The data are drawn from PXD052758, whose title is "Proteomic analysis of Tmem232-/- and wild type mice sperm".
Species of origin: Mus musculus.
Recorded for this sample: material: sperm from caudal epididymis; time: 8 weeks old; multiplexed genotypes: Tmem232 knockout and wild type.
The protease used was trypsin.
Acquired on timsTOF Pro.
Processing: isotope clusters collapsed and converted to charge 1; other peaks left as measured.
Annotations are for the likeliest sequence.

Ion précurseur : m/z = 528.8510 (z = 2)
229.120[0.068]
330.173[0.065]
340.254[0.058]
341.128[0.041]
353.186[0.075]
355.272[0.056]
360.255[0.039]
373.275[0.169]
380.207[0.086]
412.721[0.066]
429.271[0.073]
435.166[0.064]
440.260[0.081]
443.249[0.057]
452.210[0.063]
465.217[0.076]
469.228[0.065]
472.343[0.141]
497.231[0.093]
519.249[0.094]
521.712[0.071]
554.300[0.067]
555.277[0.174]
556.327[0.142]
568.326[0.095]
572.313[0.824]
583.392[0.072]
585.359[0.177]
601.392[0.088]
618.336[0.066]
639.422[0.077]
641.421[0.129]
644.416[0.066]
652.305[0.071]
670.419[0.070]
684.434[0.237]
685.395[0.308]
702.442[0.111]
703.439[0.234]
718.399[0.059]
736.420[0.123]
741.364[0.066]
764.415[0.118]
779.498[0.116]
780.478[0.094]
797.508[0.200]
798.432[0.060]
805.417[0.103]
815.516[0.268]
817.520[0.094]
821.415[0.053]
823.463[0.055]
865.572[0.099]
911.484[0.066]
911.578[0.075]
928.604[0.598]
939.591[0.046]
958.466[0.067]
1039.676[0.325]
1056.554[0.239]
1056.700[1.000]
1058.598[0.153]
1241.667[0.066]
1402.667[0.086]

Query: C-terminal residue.
Lysine (K).

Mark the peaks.
y3+ +ILK = 373.275 | y4+ +V = 472.343 | y5+ +E = 601.392 | y6+ +T = 702.442 | y7+ +L = 815.516 | y8+ +L = 928.604 | b3+ +KLL = 355.272 | b5+ +TE = 585.359 | b6+ +V = 684.434 | b7+ +I = 797.508 | y5-H2O+ = 583.392 | y8-NH3+ = 911.578 | b5-NH3+ = 568.326 | b7-H2O+ = 779.498 | b7-NH3+ = 780.478 | precursor+ = 1056.700 | LTEV internal = 443.249

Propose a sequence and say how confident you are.
KLLTEVILK (firm)

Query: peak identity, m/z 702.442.
The peak at m/z 702.442 is y6+: the last 6 residues (TEVILK), charge 1+.

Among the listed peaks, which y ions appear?
y3, y4, y5, y6, y7 and y8.

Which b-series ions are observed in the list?
b3, b5, b6 and b7.

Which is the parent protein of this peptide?
Phenylalanine--tRNA ligase alpha subunit (Farsa, Q8C0C7), residues 163 to 171 (shared; other genes: 1).